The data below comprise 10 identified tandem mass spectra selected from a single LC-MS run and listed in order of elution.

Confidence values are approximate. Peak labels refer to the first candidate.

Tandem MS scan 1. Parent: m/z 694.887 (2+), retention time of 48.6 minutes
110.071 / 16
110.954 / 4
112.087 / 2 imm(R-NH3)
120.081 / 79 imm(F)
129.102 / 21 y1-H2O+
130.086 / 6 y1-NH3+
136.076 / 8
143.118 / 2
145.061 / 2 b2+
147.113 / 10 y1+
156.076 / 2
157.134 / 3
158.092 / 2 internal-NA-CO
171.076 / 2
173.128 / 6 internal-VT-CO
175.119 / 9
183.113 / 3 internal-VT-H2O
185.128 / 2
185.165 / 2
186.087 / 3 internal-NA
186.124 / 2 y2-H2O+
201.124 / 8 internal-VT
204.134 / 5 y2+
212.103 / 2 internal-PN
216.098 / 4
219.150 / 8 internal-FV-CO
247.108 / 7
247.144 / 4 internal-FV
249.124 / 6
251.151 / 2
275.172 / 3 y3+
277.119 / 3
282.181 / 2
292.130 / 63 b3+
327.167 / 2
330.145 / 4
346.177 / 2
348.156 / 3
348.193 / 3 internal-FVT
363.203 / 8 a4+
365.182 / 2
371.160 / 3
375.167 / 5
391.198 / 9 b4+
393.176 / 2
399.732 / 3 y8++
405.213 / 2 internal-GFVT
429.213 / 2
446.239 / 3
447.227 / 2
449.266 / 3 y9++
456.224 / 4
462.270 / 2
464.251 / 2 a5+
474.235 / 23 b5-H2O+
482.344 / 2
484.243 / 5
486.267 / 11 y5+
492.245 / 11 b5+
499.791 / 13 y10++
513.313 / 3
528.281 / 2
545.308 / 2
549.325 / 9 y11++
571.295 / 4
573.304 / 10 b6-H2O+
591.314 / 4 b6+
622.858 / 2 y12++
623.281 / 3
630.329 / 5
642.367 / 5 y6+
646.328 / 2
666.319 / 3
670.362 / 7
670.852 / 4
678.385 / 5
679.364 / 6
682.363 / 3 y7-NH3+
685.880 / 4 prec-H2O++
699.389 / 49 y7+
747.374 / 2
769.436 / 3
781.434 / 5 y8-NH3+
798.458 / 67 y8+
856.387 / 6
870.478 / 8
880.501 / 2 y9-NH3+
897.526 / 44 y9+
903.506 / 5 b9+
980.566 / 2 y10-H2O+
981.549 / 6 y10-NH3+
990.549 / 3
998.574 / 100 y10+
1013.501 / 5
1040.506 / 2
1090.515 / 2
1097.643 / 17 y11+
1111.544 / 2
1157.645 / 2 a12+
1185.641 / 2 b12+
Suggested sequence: SGFVTVVGRPNAGK
Match confidence: 99%
Also possible: none

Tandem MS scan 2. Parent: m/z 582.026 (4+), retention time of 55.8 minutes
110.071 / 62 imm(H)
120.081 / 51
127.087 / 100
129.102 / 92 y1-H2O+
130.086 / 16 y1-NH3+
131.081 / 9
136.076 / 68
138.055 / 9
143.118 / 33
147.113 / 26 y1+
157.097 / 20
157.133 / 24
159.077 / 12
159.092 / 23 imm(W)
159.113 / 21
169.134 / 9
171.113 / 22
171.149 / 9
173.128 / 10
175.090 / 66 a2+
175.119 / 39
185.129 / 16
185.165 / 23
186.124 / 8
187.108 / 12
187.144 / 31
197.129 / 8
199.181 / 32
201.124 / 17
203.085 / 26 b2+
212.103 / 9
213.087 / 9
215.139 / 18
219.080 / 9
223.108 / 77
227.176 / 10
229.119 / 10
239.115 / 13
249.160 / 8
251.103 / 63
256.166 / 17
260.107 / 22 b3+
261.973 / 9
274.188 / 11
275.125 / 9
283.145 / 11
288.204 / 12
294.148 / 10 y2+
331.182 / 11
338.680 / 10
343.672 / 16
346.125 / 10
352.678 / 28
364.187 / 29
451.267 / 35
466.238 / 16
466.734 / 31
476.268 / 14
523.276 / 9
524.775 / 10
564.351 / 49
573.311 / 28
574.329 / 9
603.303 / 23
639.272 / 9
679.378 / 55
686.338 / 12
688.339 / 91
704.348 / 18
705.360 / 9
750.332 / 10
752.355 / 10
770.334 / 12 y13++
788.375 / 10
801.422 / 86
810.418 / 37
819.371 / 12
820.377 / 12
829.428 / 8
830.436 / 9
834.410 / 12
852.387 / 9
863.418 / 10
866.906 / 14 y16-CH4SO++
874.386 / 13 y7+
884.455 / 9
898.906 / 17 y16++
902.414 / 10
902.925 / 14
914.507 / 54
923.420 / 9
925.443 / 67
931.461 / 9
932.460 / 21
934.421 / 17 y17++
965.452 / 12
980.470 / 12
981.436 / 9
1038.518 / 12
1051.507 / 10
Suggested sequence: AMGVVASAVGNHELDWGAEHM(+15.99)K
Match confidence: 90%
Also possible: none

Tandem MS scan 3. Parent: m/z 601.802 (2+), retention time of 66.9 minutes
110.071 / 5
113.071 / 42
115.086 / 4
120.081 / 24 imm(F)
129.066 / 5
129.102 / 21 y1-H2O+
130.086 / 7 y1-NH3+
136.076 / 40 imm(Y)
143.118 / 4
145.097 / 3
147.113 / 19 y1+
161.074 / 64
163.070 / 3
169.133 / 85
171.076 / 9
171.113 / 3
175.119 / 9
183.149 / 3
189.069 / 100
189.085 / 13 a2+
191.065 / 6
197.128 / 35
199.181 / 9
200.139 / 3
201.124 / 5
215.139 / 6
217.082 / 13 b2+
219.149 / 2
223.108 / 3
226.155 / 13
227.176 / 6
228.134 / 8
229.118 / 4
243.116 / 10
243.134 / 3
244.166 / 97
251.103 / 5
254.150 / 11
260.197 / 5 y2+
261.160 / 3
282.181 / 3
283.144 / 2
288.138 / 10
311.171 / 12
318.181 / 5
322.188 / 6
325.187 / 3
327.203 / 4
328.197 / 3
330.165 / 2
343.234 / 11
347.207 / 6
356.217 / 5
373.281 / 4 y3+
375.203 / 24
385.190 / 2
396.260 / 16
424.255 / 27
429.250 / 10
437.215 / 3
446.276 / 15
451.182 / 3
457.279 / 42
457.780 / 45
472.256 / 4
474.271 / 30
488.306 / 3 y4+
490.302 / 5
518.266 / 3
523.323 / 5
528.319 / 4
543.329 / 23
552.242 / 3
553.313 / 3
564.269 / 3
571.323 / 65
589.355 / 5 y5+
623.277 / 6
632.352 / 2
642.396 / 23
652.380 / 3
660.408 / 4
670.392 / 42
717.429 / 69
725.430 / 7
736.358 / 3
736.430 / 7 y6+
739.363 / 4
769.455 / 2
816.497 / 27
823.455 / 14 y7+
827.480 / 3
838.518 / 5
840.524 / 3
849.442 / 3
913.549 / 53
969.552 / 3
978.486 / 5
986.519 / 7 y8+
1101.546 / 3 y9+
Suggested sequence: TDYSFTDLLK
Match confidence: 90%
Also possible: none

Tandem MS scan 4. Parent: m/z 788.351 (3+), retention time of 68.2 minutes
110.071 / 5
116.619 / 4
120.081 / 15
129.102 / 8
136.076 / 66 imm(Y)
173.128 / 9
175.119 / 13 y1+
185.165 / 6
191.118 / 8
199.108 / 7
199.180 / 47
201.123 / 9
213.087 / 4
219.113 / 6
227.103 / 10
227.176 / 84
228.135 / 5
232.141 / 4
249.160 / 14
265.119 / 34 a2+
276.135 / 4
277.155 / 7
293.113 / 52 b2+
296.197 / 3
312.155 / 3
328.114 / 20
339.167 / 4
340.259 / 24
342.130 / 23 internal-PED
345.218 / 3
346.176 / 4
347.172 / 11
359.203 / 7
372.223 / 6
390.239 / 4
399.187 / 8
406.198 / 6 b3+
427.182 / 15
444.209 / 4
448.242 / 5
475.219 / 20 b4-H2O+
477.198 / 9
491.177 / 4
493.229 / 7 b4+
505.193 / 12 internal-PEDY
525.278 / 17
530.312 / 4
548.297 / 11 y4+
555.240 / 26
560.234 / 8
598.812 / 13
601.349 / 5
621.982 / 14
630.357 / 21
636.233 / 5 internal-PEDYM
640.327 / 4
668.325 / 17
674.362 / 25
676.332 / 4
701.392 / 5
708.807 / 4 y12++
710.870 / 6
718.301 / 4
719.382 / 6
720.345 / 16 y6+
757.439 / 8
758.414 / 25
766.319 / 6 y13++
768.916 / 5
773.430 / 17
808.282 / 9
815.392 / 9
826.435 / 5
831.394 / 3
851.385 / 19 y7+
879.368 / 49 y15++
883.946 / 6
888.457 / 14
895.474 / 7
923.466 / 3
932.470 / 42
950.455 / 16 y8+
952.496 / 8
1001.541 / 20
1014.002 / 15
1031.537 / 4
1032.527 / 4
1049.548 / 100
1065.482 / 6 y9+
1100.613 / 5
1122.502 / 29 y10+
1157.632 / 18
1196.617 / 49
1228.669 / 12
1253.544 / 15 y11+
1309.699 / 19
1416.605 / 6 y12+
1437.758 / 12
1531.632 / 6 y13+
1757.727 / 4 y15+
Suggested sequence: YEISIPEDYMGDVMGDMNKR
Match confidence: 99%
Also possible: none

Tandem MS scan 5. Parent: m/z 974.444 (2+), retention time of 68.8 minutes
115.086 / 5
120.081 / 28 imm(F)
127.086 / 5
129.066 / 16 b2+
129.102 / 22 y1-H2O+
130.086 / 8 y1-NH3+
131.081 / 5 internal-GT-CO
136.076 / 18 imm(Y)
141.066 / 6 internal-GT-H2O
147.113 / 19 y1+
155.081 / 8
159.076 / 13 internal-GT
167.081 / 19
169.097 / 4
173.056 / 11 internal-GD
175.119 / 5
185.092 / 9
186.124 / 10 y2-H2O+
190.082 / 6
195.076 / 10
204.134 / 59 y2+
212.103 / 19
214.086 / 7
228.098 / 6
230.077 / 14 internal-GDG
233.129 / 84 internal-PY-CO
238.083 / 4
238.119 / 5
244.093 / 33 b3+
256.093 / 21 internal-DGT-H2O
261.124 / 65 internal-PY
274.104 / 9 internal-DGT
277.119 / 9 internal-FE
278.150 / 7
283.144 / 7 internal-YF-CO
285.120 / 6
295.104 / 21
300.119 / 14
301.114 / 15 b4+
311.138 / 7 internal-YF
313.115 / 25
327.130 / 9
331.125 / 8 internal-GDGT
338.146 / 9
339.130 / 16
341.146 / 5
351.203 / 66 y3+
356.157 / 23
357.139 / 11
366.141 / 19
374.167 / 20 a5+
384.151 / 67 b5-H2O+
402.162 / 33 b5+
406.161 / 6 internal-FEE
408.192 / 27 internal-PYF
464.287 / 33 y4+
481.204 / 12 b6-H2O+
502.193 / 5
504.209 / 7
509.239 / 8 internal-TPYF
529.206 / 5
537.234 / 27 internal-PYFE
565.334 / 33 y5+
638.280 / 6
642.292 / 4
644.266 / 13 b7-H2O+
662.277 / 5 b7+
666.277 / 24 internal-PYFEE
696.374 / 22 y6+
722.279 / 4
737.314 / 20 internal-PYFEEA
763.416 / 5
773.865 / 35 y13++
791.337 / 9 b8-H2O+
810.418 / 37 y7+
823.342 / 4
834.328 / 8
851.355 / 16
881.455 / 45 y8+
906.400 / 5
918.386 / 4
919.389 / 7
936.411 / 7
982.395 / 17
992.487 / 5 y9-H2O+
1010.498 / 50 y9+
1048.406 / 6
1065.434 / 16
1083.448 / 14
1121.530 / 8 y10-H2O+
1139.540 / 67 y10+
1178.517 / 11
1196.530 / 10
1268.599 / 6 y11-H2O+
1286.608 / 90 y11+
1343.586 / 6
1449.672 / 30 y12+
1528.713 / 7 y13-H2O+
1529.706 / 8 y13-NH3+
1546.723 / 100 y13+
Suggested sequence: AGDGTPYFEEANMTLFGK
Match confidence: 99%
Also possible: none

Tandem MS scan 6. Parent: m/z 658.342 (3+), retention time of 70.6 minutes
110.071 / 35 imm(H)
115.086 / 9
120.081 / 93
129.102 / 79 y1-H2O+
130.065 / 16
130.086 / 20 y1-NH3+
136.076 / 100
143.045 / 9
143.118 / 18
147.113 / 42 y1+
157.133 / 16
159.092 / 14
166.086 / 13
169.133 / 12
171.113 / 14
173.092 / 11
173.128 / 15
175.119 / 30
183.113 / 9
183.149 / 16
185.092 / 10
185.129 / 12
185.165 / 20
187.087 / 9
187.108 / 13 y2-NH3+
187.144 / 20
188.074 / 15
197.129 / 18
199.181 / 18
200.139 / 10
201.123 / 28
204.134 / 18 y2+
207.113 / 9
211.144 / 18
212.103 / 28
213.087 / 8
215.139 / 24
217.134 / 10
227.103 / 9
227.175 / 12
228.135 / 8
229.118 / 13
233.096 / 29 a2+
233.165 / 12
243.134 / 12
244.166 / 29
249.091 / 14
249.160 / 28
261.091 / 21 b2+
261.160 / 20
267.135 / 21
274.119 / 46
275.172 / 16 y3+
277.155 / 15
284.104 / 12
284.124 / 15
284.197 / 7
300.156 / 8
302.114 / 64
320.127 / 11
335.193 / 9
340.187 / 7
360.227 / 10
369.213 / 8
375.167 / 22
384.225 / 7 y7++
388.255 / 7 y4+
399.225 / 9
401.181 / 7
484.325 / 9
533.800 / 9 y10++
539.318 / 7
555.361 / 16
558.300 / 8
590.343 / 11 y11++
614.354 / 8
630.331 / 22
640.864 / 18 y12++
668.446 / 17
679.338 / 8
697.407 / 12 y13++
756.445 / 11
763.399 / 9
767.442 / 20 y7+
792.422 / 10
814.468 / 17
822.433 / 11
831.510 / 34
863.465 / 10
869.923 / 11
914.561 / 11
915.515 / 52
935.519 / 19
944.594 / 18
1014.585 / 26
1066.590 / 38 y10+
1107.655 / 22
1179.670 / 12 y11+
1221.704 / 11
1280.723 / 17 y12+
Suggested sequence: MEM(+15.99)TALTIGELHELLAGK
Match confidence: 98%
Also possible: none

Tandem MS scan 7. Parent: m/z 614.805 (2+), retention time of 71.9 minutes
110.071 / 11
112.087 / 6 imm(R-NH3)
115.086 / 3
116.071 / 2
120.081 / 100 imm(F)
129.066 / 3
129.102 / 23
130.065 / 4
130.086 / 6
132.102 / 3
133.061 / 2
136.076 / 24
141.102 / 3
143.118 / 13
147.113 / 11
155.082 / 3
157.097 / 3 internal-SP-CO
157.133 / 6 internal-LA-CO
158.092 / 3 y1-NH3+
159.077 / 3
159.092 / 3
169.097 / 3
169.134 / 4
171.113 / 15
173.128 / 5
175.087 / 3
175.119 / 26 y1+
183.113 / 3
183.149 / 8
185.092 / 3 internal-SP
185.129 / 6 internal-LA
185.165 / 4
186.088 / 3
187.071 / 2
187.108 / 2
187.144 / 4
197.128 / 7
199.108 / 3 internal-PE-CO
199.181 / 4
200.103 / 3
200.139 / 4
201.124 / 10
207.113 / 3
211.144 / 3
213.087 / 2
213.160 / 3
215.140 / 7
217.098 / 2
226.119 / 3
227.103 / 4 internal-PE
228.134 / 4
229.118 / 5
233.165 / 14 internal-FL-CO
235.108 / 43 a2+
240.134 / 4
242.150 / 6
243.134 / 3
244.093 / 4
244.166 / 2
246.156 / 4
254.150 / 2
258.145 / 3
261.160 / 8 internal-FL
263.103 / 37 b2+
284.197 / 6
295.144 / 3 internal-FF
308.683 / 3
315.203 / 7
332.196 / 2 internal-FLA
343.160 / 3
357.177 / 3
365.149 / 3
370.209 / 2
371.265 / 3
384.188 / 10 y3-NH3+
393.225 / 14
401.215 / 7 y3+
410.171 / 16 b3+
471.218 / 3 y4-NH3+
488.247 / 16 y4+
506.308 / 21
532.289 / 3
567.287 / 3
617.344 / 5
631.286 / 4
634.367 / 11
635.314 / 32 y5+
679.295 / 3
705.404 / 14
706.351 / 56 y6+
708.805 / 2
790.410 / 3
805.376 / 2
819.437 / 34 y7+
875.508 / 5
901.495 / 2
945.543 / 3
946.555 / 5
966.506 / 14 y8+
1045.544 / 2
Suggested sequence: DFFLAFSPER
Match confidence: 99%
Also possible: none

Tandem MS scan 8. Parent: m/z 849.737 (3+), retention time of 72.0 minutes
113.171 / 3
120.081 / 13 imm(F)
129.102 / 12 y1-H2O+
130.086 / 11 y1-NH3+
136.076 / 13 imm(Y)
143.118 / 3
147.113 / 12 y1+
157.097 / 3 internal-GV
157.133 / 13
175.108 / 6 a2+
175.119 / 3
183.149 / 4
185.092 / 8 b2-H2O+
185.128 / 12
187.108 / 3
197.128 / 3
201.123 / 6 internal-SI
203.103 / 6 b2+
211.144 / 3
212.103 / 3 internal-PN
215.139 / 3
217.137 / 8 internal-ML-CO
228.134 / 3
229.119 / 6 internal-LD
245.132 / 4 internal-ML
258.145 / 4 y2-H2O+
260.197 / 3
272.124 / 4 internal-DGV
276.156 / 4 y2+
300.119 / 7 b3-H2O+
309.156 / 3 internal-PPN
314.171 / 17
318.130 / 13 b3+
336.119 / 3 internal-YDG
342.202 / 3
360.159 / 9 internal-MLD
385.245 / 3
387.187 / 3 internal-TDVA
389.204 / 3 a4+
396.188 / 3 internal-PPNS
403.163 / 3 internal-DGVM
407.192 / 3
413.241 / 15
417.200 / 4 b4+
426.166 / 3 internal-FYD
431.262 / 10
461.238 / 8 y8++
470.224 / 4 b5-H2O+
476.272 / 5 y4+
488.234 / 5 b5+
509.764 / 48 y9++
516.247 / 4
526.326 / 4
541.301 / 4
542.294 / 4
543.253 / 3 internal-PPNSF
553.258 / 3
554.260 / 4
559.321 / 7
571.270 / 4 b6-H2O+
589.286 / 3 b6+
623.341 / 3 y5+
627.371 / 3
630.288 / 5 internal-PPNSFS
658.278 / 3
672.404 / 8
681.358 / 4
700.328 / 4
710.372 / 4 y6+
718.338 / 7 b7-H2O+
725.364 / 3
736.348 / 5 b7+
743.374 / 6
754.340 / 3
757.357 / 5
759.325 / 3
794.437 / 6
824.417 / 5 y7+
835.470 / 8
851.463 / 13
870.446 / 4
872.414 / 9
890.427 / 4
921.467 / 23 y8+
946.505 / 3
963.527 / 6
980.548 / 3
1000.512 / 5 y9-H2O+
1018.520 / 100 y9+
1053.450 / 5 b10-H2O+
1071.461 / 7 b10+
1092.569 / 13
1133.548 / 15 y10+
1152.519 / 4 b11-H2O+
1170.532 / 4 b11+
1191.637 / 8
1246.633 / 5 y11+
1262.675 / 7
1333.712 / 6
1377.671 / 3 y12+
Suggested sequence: TTDVATFYDGVMLDPPNSFSIEK
Match confidence: 99%
Also possible: none

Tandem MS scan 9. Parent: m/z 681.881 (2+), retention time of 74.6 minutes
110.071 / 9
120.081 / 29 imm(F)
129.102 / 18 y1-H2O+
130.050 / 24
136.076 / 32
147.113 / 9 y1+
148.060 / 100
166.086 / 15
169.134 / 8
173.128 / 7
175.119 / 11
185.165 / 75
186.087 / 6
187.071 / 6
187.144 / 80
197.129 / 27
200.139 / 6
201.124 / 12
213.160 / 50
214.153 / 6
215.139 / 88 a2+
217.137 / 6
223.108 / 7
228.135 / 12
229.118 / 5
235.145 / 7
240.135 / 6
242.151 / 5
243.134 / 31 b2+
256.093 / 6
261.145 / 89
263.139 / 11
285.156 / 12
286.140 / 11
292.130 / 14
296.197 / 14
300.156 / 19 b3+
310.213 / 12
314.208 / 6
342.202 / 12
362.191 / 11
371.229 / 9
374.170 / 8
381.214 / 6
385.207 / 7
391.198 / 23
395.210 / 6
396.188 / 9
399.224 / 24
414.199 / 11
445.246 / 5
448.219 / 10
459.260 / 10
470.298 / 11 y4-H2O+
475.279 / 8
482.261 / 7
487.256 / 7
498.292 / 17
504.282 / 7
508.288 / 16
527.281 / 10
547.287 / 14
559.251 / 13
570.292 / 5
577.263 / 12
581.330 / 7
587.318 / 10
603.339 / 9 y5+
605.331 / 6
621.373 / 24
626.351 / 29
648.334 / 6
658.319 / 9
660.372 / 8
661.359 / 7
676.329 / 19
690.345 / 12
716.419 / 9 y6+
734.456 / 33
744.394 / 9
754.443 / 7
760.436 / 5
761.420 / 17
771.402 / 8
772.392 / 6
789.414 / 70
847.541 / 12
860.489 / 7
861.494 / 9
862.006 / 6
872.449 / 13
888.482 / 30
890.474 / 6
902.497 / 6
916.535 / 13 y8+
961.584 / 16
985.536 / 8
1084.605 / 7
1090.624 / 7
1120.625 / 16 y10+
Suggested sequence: IEGFSIIDIIDK
Match confidence: 90%
Also possible: none

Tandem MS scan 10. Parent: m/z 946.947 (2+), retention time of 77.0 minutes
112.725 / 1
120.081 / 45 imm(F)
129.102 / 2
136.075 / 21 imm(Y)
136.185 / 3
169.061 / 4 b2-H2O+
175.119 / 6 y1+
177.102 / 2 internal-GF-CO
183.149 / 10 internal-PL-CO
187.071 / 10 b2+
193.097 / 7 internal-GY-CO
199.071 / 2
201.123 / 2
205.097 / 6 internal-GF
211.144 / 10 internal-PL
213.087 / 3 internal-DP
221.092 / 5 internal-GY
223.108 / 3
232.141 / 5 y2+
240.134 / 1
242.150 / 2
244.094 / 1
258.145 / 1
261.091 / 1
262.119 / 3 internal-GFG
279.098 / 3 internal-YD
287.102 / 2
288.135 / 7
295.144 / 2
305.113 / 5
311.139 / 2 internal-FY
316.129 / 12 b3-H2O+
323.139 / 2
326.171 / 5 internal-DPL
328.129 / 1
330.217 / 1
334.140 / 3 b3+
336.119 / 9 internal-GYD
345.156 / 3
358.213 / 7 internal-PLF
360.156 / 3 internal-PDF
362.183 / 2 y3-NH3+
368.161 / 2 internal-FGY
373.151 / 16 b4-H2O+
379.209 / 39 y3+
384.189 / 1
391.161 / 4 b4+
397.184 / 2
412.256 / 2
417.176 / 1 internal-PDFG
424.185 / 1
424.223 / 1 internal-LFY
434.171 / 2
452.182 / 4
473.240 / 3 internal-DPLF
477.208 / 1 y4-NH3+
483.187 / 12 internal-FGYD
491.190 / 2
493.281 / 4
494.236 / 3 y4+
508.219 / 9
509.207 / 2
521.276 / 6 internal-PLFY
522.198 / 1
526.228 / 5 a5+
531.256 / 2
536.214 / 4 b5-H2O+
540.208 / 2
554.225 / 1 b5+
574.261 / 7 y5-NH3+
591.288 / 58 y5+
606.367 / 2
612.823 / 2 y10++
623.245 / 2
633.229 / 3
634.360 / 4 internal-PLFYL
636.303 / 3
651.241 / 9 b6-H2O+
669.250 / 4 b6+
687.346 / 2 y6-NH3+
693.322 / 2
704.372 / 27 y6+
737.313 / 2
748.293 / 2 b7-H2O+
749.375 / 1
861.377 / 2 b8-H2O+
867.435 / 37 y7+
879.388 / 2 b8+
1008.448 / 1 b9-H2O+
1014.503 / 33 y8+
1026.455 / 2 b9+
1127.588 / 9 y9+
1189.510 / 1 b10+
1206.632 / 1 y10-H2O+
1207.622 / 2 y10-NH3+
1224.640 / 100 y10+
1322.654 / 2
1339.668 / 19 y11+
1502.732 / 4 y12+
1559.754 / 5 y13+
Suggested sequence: EGFGYDPLFYLPDFGR
Match confidence: 99%
Also possible: none

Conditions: The proteins had been digested by trypsin. The fragmentation method was HCD, and the measurements were made on Orbitrap Exploris 480.